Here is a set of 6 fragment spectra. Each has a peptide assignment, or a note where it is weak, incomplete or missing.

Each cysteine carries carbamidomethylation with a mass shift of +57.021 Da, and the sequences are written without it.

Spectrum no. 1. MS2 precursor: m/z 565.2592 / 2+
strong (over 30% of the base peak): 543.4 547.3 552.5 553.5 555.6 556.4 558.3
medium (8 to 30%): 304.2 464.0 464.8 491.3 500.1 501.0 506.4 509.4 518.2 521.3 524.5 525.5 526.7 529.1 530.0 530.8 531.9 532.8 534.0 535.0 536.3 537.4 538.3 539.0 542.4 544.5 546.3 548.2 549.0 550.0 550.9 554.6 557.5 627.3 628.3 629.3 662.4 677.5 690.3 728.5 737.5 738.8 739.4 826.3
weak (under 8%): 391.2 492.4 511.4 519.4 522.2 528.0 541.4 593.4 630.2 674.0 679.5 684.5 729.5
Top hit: none found

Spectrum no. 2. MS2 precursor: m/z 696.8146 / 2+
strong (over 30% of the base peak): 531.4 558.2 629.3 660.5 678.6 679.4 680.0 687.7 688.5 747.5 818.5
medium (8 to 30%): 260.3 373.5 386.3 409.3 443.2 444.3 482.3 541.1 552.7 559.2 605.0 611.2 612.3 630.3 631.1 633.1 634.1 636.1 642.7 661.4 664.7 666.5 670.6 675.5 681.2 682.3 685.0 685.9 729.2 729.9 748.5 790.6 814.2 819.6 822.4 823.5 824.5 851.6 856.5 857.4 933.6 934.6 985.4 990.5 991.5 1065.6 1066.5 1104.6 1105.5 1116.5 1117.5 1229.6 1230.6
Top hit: unknown

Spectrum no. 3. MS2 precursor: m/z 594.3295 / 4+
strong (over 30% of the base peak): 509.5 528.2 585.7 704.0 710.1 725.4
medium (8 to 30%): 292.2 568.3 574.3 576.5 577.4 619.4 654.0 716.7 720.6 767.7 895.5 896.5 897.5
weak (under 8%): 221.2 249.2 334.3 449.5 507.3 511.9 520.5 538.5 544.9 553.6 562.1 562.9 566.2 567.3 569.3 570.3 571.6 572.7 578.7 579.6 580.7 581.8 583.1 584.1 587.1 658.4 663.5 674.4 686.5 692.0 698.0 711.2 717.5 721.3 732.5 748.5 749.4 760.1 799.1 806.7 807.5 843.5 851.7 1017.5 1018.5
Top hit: unidentified

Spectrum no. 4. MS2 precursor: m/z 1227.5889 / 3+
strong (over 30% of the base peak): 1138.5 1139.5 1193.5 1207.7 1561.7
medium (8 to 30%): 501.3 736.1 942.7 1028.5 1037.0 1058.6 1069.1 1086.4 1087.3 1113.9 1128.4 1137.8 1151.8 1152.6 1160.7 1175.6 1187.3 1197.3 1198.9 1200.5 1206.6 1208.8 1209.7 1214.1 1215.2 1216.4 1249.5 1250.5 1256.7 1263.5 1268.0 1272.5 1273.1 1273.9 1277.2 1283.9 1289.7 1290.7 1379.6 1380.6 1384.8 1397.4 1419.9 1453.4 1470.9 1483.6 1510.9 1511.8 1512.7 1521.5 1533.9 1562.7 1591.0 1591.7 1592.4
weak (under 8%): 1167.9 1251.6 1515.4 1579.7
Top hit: YCVRPNSGIIEPNQSVSVAVMLQPFDYDPQEK
Reliability: highly likely, 90%
Mods: only the fixed ones | Bond coverage: 8 of 31
Ion assignments:
  501.3 y_4
  1138.5 y_9
  1379.6 y_11
  1510.9 y_12
  1160.7 b_10
  1289.7 b_11
  1037.0 b_19(2+)
  1086.4 b_20(2+)
  1151.8 b_21(2+)
  1207.7 b_22(2+)
  1591.0 b_28(2+)
  1249.5 y_10-17
  1591.7 y_13-18
  1167.9 y_31-17(3+)
  1483.6 b_13-17
  942.7 b_17-18(2+)
  1139.5 y_9 M+1
  1250.5 y_10-17 M+1
  1290.7 b_11 M+1
  1380.6 y_11 M+1

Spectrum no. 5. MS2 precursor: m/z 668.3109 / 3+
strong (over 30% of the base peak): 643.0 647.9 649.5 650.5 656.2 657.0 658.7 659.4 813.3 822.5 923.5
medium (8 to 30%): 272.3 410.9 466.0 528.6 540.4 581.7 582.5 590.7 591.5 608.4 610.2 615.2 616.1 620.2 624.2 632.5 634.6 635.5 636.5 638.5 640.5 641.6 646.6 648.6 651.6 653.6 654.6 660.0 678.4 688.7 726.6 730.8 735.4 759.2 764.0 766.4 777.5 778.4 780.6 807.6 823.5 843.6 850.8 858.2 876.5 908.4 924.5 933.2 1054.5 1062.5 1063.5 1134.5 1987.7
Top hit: HLKDNPDQMTSSSEDGIK via the M+1 peak
Reliability: highly likely, 90%
Mods: none | Bond coverage: 10 of 17
Ion assignments:
  735.4 y_7
  822.5 y_8
  923.5 y_9
  1054.5 y_10
  649.5 y_12(2+)
  876.5 y_16(2+)
  933.2 y_17(2+)
  608.4 b_5
  410.9 b_7(2+)
  540.4 b_9(2+)
  590.7 b_10(2+)
  634.6 b_11(2+)
  843.6 b_15(2+)
  640.5 y_12-18(2+)
  1062.5 b_9-17
  581.7 b_16(3+) or b_10-18(2+)
  823.5 y_8 M+1
  924.5 y_9 M+1
  1063.5 b_9-17 M+1

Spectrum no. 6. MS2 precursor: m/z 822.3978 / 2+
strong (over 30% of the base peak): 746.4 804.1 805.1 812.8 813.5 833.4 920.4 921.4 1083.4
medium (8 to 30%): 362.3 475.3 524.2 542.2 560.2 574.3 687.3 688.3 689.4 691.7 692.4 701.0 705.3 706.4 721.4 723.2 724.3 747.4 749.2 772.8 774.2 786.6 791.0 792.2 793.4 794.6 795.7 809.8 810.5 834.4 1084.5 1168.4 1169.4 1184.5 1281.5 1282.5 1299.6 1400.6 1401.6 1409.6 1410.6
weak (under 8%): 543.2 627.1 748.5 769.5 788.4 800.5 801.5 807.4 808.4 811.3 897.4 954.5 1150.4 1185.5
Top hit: EITDTYSSGDVLQSK via the M+1 peak
Reliability: highly likely, 90%
Mods: none | Bond coverage: 12 of 14
Ion assignments:
  362.3 y_3
  475.3 y_4
  574.3 y_5
  746.4 y_7
  833.4 y_8
  920.4 y_9
  1083.4 y_10
  1184.5 y_11
  1299.6 y_12
  1400.6 y_13
  701.0 y_13(2+)
  560.2 b_5
  723.2 b_6
  810.5 b_7
  897.4 b_8
  954.5 b_9
  1168.4 b_11
  1281.5 b_12
  1409.6 b_13
  542.2 b_5-18
  705.3 b_6-18
  792.2 b_7-18
  1150.4 b_11-18
  812.8 prec-18(2+)
  706.4 b_6-18 M+1
  724.3 b_6 M+1
  747.4 y_7 M+1
  793.4 b_7-18 M+1
  811.3 b_7 M+1
  834.4 y_8 M+1
  921.4 y_9 M+1
  1084.5 y_10 M+1
  1169.4 b_11 M+1
  1185.5 y_11 M+1
  1282.5 b_12 M+1
  1401.6 y_13 M+1
  1410.6 b_13 M+1

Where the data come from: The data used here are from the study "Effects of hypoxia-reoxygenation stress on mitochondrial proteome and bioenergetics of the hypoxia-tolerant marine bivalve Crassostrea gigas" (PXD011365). Species sampled: Magallana gigas. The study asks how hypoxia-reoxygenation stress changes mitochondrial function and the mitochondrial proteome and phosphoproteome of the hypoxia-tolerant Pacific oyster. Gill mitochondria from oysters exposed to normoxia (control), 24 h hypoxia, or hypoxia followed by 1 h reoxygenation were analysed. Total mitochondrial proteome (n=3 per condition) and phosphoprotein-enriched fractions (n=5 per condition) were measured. For digestion, trypsin was used. Fragment m/z values are accurate only to about 0.5.